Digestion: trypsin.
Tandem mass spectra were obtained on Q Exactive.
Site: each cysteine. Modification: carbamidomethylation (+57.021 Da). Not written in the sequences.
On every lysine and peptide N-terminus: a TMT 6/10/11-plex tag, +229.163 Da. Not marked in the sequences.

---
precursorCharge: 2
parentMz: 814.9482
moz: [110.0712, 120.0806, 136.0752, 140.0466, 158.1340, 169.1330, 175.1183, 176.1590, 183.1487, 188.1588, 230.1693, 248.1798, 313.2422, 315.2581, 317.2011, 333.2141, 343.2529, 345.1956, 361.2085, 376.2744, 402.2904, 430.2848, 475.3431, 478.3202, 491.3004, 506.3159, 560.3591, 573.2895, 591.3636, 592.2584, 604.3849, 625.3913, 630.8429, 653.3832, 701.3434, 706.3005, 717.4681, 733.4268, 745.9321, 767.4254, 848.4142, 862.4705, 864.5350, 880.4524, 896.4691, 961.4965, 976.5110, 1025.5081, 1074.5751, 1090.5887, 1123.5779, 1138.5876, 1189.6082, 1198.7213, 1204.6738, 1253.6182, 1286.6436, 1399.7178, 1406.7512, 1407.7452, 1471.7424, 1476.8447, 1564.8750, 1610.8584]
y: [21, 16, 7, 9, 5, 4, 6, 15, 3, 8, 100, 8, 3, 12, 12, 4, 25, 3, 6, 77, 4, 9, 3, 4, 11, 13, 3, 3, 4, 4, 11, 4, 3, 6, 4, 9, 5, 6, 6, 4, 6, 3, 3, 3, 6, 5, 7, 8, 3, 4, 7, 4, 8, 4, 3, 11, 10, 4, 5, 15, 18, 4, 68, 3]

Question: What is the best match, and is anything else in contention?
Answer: LYFNEELDK
ID confidence: confident

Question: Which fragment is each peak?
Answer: 230.1693: intact tag | 376.2744: y1 | 343.2529: b1 | 120.0806: immonium F | 506.3159: b2 | 315.2581: a1 | 1253.6182: b8 | 491.3004: y2 | 604.3849: y3 | 1286.6436: y8 | 1025.5081: b6 | 976.5110: y6 | 1123.5779: y7 | 136.0752: immonium Y | 896.4691: b5 | 733.4268: y4 | 653.3832: b3 | 767.4254: b4 | 625.3913: a3 | 1138.5876: b7 | 478.3202: a2 | 862.4705: y5

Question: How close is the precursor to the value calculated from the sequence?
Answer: The calculated value is m/z 814.9504, and the resulting error is -2.7 ppm.